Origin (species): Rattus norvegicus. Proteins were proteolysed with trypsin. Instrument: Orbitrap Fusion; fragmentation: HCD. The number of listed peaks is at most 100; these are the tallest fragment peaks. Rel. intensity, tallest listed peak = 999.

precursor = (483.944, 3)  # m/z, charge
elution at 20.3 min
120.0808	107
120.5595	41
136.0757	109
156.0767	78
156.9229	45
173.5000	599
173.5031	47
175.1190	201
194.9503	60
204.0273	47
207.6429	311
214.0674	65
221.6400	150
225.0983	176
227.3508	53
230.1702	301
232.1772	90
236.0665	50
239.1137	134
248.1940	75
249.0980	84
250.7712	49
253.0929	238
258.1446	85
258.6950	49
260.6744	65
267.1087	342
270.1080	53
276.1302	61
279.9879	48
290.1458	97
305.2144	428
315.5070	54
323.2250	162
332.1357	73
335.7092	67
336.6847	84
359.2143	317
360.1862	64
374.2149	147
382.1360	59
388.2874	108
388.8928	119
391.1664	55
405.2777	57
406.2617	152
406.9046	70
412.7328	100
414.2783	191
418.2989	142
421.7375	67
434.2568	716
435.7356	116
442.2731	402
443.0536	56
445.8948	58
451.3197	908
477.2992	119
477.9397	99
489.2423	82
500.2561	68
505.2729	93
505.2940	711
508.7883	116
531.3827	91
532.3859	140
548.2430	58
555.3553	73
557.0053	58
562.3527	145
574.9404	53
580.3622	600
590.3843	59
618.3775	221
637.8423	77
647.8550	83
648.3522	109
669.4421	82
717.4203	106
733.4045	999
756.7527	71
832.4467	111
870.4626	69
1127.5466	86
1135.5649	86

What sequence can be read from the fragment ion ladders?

With a charge of 3+, the precursor at m/z 483.944 amounts to 1448.810 Da as a neutral molecule.

The y-ion series, read from the C-terminus, with a start of 19.018 (water plus a proton):
y1 451.3197: +432.3019 = K(+304.21)
y2 580.3622: +129.0425 = E
y3 717.4203: +137.0581 = H
y4 832.4467: +115.0264 = D
Whole peptide (MH+) minus the last y ion: 617.37 = residues left unassigned

We read the b series from the N-terminus, starting from a proton (1.007):
b1 434.2568: +433.2495 = E with the terminal +304.21
b2 505.2940: +71.0372 = A
b3 618.3775: +113.0835 = L/I
b4 733.4045: +115.0270 = D
b5 870.4626: +137.0581 = H
Step from the last b ion to MH+ less water: 561.34 = possibly E + K(+304.21) (order not shown)

The peptide (tmtpro)-EAIDHEK(tmtpro) is the match, with a theoretical mass of 1448.812 Da. The steps do not tell L from I, so the letters chosen there are not shown by the ladders.

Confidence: 99%
Labelled peaks: 225.10 internal DH-CO; 239.11 internal HE-CO; 249.10 internal HE-H2O; 253.09 internal DH; 267.11 internal HE; 305.21 tag ion; 359.21 y3(2+); 382.14 internal DHE; 406.26 a1; 434.26 b1; 435.74 b5(2+); 451.32 y1; 477.30 a2; 477.94 precursor-H2O(3+); 500.26 b6(2+); 505.29 b2; 508.79 y6(2+); 562.35 y2-H2O; 580.36 y2; 590.38 a3; 618.38 b3; 717.42 y3; 733.40 b4; 832.45 y4; 870.46 b5